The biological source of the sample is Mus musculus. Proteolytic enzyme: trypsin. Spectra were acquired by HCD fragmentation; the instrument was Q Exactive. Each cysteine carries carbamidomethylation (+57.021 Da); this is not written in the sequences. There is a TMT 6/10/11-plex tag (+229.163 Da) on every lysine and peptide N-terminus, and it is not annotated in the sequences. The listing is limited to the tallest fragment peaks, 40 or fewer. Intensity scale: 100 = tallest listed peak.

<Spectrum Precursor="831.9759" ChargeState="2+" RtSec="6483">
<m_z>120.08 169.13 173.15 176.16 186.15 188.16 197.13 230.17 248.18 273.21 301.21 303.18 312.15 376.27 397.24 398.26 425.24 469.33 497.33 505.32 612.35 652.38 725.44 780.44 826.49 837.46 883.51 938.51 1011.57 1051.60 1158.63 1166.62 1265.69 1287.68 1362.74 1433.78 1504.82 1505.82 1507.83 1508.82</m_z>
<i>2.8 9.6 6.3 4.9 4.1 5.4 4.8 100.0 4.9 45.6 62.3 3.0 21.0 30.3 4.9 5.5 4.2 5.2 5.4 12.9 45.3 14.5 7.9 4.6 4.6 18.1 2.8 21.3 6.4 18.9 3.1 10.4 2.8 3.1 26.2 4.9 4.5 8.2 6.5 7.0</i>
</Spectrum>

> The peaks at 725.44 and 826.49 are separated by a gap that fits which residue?
The interval measures 101.05 and matches threonine (T), residue mass 101.05.

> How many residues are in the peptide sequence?
11 residues.

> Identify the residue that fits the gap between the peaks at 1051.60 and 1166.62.
Spacing 115.02 -> aspartate (D), residue mass 115.03.

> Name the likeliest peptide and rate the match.
APVDITGQFEK 0.99

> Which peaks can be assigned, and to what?
120.08 imm F, 169.13 PV-CO internal, 197.13 PV internal, 230.17 tag ion, 273.21 a(1), 301.21 b(1), 312.15 PVD internal, 376.27 y(1), 398.26 b(2), 425.24 PVDI internal, 469.33 a(3), 497.33 b(3), 505.32 y(2), 612.35 b(4), 652.38 y(3), 725.44 b(5), 780.44 y(4), 826.49 b(6), 837.46 y(5), 883.51 b(7), 938.51 y(6), 1011.57 b(8), 1051.60 y(7), 1158.63 b(9), 1166.62 y(8), 1265.69 y(9), 1287.68 b(10), 1362.74 y(10)